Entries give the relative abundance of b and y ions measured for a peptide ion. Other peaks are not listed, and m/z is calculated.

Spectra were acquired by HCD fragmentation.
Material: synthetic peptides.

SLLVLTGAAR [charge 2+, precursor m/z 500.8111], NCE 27
175.119 / 3 (y1)
201.123 / 65 (b2)
246.156 / 2 (y2)
294.677 / 2 (y6++)
314.207 / 69 (b3)
317.193 / 3 (y3)
344.211 / 1 (y7++)
374.215 / 29 (y4)
400.753 / 4 (y8++)
413.276 / 20 (b4)
475.262 / 55 (y5)
526.360 / 3 (b5)
588.346 / 100 (y6)
627.408 / 1 (b6)
684.429 / 1 (b7)
687.415 / 59 (y7)
755.466 / 1 (b8)
800.499 / 35 (y8)
913.583 / 1 (y9)

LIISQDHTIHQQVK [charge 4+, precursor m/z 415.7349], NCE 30
147.113 / 6 (y1)
227.175 / 15 (b2)
246.181 / 4 (y2)
320.182 / 3 (y5++)
330.854 / 1 (y8+++)
369.196 / 1 (y9+++)
374.240 / 2 (y3)
376.724 / 1 (y6++)
411.883 / 1 (y10+++)
427.248 / 1 (y7++)
440.893 / 16 (y11+++)
478.588 / 21 (y12+++)
495.778 / 11 (y8++)
502.298 / 5 (y4)
516.283 / 2 (y13+++)
553.291 / 10 (y9++)
617.320 / 11 (y10++)
639.357 / 7 (y5)
660.836 / 100 (y11++)
717.378 / 8 (y12++)
752.441 / 3 (y6)
853.489 / 3 (y7)
990.548 / 1 (y8)
1105.575 / 1 (y9)

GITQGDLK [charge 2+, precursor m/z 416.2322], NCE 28
147.113 / 10 (y1)
171.113 / 25 (b2)
260.197 / 17 (y2)
272.160 / 4 (b3)
280.656 / 1 (y5++)
331.179 / 22 (y6++)
375.224 / 3 (y3)
387.721 / 1 (y7++)
400.219 / 1 (b4)
432.245 / 33 (y4)
560.304 / 13 (y5)
572.267 / 1 (b6)
661.352 / 100 (y6)
685.352 / 1 (b7)

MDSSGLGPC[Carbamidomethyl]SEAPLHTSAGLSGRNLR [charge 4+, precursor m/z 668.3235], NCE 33
175.119 / 11 (y1)
247.075 / 21 (b2)
334.107 / 6 (b3)
423.565 / 6 (y12+++)
478.160 / 3 (b5)
493.611 / 9 (y14+++)
515.791 / 8 (y10++)
517.290 / 6 (y15+++)
566.315 / 16 (y11++)
589.315 / 5 (y17+++)
591.244 / 2 (b6)
634.845 / 19 (y12++)
642.659 / 5 (y18+++)
648.266 / 3 (b7)
675.009 / 37 (y19+++)
691.387 / 9 (y13++)
694.017 / 31 (y20+++)
739.913 / 100 (y14++)
775.432 / 63 (y15++)
839.953 / 32 (y16++)
883.469 / 86 (y17++)
963.484 / 42 (y18++)
1012.011 / 24 (y19++)
1040.521 / 24 (y20++)

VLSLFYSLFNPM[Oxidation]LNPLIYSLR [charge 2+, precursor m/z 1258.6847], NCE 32
175.119 / 27 (y1)
213.160 / 19 (b2)
288.203 / 8 (y2)
300.192 / 27 (b3)
375.235 / 29 (y3)
413.276 / 7 (b4)
538.298 / 79 (y4)
560.344 / 11 (b5)
651.382 / 23 (y5)
666.871 / 8 (y11++)
723.408 / 8 (b6)
810.440 / 8 (b7)
861.519 / 78 (y7)
923.524 / 6 (b8)
975.562 / 40 (y8)
1052.550 / 3 (y17++)
1070.592 / 6 (b9)
1088.646 / 19 (y9)
1184.635 / 6 (b10)
1235.682 / 3 (y10)
1332.734 / 100 (y11)
1446.777 / 40 (y12)
1593.846 / 33 (y13)
1706.930 / 10 (y14)
1793.962 / 11 (y15)
1957.025 / 5 (y16)

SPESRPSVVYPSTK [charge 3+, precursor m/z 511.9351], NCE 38
147.113 / 35 (y1)
185.092 / 29 (b2)
216.626 / 4 (y4++)
248.160 / 48 (y2)
279.138 / 1 (b5++)
298.158 / 1 (y5++)
314.135 / 3 (b3)
327.664 / 7 (b6++)
335.193 / 20 (y3)
371.180 / 3 (b7++)
420.714 / 2 (b8++)
432.245 / 100 (y4)
557.268 / 8 (b5)
567.319 / 1 (y10++)
595.309 / 31 (y5)
610.835 / 44 (y11++)
654.321 / 6 (b6)
675.357 / 63 (y12++)
694.377 / 10 (y6)
723.883 / 8 (y13++)
741.353 / 7 (b7)
840.421 / 15 (b8)
939.489 / 11 (b9)
977.530 / 7 (y9)
1102.553 / 10 (b10)

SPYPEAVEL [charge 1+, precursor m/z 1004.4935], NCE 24
185.092 / 1 (b2)
348.155 / 5 (b3)
431.250 / 1 (y4)
445.208 / 3 (b4)
574.251 / 15 (b5)
645.288 / 37 (b6)
657.345 / 100 (y6)
744.356 / 92 (b7)
820.409 / 31 (y7)
873.399 / 57 (b8)
917.461 / 3 (y8)

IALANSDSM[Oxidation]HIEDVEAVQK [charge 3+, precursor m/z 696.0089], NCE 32
147.113 / 18 (y1)
185.128 / 100 (b2)
275.171 / 33 (y2)
298.213 / 25 (b3)
369.250 / 4 (b4)
374.240 / 11 (y3)
445.277 / 16 (y4)
574.320 / 10 (y5)
584.304 / 7 (y10++)
657.822 / 3 (y11++)
673.388 / 10 (y6)
701.338 / 7 (y12++)
707.319 / 1 (b13++)
758.851 / 9 (y13++)
788.415 / 8 (y7)
802.367 / 16 (y14++)
859.388 / 29 (y15++)
894.907 / 37 (y16++)
917.457 / 17 (y8)
951.449 / 21 (y17++)
986.968 / 12 (y18++)
1030.542 / 8 (y9)
1167.600 / 8 (y10)